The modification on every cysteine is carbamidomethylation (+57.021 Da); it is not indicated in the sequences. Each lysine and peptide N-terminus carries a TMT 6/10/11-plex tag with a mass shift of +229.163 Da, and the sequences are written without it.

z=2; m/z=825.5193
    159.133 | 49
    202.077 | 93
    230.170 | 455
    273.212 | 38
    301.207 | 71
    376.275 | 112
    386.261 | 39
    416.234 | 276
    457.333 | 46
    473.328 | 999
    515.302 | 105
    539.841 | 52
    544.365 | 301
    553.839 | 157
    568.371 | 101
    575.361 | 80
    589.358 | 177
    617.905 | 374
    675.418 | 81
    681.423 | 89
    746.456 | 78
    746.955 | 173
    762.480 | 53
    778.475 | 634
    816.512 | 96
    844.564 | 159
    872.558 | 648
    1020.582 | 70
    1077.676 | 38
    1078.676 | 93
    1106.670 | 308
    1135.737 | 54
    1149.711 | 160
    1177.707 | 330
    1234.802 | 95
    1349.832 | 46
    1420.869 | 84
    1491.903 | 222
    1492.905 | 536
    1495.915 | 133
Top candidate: ADVKPHAPK (high, 99%)
Precursor error: +0.4 ppm
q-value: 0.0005
Observed mass: 1649.024 Da
Order not shown by the fragments: none
Peak assignments: 230.170 = tag ion, 273.212 = a1, 301.207 = b1, 376.275 = y1, 416.234 = b2, 457.333 = int VK, 473.328 = y2, 515.302 = b3, 544.365 = y3, 553.839 = b6++, 568.371 = y6++, 589.358 = b7++, 617.905 = y7++, 675.418 = y8++, 681.423 = y4, 778.475 = y5, 816.512 = parent-H2O++, 844.564 = a4, 872.558 = b4, 1078.676 = a6, 1106.670 = b6, 1135.737 = y6, 1149.711 = a7, 1177.707 = b7, 1234.802 = y7, 1349.832 = y8

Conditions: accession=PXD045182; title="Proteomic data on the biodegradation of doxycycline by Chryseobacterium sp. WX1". Sample from Chryseobacterium sp. P567. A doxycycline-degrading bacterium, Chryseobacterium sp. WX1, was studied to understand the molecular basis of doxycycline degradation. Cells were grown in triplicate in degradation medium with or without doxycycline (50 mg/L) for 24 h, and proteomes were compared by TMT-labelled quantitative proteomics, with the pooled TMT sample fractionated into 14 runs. Sample details: strain: WX1; material: cells; time: 24 h; medium: doxycycline degradation medium. enzyme=trypsin. Data were collected with HCD fragmentation on Orbitrap Exploris 480.